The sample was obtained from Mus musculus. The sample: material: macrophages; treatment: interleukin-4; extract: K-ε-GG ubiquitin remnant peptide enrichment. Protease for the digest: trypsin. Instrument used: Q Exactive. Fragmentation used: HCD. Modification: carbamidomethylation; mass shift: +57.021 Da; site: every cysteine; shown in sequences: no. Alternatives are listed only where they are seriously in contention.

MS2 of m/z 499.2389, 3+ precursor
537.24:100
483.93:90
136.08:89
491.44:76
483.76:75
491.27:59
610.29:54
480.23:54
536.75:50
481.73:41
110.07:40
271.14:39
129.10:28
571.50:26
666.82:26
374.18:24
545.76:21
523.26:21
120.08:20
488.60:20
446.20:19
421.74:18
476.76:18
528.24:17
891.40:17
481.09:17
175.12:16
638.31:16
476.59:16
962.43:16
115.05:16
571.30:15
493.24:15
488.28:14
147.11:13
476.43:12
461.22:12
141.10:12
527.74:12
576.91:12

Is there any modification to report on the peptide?
Yes, a diglycine remnant of ubiquitin on K2.

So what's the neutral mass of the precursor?
With 1.00728 as the proton mass, (m/z − 1.00728) × 3 = 1494.695 Da.

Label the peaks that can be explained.
y1+ +R (175.12), y4+ +NSF (523.26), y5+ +S (610.29), y6++ +H (374.18), y8+ +GS (891.40), y8++ (446.20), y9+ +A (962.43), y9++ (481.73), y10++ +Q (545.76), y11++ +K[GG] (666.82), y10-H2O++ (536.75), y10-NH3++ (537.24), precursor-H2O+++ (493.24), H immonium (110.07), F immonium (120.08), Y immonium (136.08)

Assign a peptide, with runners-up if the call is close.
YK[GG]QAGSHSNSFR
Reliability: 99%

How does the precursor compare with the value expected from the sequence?
The theoretical m/z is 499.2394, which gives an error of -1.0 ppm.

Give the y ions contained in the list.
y1, y4, y5, y6, y8, y9, y10 and y11.

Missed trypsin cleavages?
Missed sites: 0.

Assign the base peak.
The ion y10-NH3++ gives the peak at m/z 537.24; it corresponds to the last 10 residues (QAGSHSNSFR), charge 2+ after loss of ammonia.